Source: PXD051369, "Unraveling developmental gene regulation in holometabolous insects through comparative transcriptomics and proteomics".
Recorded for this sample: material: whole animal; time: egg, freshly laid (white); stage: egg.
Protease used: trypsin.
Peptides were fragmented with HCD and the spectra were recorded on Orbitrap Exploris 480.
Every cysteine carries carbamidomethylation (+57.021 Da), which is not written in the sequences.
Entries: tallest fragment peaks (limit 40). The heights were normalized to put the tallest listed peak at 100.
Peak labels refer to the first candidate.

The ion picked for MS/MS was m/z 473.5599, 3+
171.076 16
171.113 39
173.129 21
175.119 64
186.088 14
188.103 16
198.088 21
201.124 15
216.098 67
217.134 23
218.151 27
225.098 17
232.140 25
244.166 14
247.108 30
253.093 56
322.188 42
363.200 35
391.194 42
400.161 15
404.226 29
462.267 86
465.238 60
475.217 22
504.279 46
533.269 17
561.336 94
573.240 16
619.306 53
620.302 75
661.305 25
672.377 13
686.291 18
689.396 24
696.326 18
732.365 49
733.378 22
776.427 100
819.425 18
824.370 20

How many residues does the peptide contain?
Residue count: 12.

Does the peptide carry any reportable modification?
Modifications to report: none.

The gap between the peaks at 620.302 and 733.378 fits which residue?
The two peaks differ by 113.076; this matches leucine or isoleucine (L/I), residue mass 113.084.

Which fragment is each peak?
y5 620.302 | b2 216.098 | y1 175.119 | y3 404.226 | y6 733.378 | b2-H2O 198.088 | b6 686.291 | y4 533.269 | a2 188.103 | internal FHD 400.161

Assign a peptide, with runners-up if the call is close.
NTFHDAISETQR
Reliability: 0.99
Looks chimeric with: GISQVVTSR, 2+, precursor 473.77. Ions: b2 171.113 | y3 363.200 | y4 462.267 | y5 561.336 | y6 689.396 | y7 776.427